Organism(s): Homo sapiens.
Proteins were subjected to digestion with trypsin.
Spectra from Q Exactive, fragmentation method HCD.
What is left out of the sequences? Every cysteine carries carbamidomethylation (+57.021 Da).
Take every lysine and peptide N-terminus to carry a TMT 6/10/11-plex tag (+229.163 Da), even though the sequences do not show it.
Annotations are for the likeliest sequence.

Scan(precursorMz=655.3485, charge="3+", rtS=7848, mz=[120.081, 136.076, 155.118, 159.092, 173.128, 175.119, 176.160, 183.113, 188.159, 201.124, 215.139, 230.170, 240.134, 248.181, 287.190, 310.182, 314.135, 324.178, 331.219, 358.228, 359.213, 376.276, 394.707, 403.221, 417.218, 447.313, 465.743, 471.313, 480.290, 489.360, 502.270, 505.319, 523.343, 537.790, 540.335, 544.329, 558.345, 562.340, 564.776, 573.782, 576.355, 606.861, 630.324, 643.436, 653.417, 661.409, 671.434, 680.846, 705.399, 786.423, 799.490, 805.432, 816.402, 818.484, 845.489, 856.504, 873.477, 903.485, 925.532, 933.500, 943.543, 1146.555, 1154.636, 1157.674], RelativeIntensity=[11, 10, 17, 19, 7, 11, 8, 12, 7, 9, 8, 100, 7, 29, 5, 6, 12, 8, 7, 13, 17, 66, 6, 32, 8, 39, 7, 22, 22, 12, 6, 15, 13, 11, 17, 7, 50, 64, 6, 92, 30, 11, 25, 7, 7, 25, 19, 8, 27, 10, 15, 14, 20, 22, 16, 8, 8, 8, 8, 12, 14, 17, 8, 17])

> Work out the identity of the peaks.
159.092 -> imm W, 230.170 -> tag ion, 314.135 -> internal PTD, 324.178 -> b3^2+, 376.276 -> y1, 417.218 -> b4^2+, 447.313 -> y2, 465.743 -> b5^2+, 558.345 -> y3-H2O, 564.776 -> b7-H2O^2+, 573.782 -> b7^2+, 576.355 -> y3, 630.324 -> b8^2+, 705.399 -> y4, 816.402 -> b4-NH3, 818.484 -> y5, 933.500 -> y6, 1146.555 -> b7

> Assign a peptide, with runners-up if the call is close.
RTCWPTDLEEAK
Confidence: very strong

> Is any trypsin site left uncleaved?
1 left uncut: after R1.